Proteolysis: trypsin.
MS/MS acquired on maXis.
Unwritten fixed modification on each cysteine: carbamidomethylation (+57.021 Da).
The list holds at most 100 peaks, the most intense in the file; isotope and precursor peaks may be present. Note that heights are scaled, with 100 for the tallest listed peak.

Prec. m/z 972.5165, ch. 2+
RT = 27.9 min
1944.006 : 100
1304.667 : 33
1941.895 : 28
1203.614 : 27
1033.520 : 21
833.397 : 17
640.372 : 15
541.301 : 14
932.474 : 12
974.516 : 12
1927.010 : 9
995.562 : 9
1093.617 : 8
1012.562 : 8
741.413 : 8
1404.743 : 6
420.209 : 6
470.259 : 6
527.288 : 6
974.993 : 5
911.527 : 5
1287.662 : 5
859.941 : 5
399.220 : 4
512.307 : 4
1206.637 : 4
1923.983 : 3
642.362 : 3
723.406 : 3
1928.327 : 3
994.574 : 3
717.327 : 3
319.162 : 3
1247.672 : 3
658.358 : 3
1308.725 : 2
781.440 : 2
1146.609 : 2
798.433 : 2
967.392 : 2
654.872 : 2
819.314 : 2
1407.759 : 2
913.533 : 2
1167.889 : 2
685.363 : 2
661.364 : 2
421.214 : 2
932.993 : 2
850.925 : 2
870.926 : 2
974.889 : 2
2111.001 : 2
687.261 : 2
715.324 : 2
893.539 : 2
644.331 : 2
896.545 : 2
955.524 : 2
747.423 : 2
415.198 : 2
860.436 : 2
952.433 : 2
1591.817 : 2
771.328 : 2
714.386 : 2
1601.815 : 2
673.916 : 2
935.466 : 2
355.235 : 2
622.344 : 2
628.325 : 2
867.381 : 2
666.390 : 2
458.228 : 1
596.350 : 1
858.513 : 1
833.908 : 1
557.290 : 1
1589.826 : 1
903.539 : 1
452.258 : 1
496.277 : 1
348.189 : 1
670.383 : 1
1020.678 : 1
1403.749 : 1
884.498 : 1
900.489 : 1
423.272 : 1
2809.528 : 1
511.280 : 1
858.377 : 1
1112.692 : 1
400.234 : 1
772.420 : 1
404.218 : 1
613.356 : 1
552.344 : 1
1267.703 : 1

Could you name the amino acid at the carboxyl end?
Lysine, i.e. K.

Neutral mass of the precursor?
The neutral mass is 1943.018 Da, from (m/z − 1.00728) × 2.

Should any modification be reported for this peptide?
Yes, the peptide carries deamidation on N12.

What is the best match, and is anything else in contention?
1) LIQDAVTGLTVN(deam)GQITGDK | 90%

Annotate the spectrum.
319.162 y3+
420.209 y4+
661.364 y6+
833.397 y8+
932.474 y9+
1033.520 y10+
1146.609 y11+
1203.614 y12+
1304.667 y13+
1403.749 y14+
1589.826 y16+
355.235 b3+
470.259 b4+
541.301 b5+
640.372 b6+
741.413 b7+
798.433 b8+
911.527 b9+
1012.562 b10+
644.331 y6-NH3+
458.228 y9-NH3++
1287.662 y13-NH3+
850.925 y17-NH3++
452.258 b4-H2O+
622.344 b6-H2O+
723.406 b7-H2O+
994.574 b10-H2O+
995.562 b10-NH3+
1093.617 b11-H2O+
421.214 y4+ 13C

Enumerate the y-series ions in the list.
y3, y4, y6, y8, y9, y10, y11, y12, y13, y14 and y16.

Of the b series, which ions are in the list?
b3, b4, b5, b6, b7, b8, b9 and b10.

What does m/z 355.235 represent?
Identity of m/z 355.235: b3+ - the first 3 residues (LIQ), charge 1+.

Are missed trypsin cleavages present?
It has none.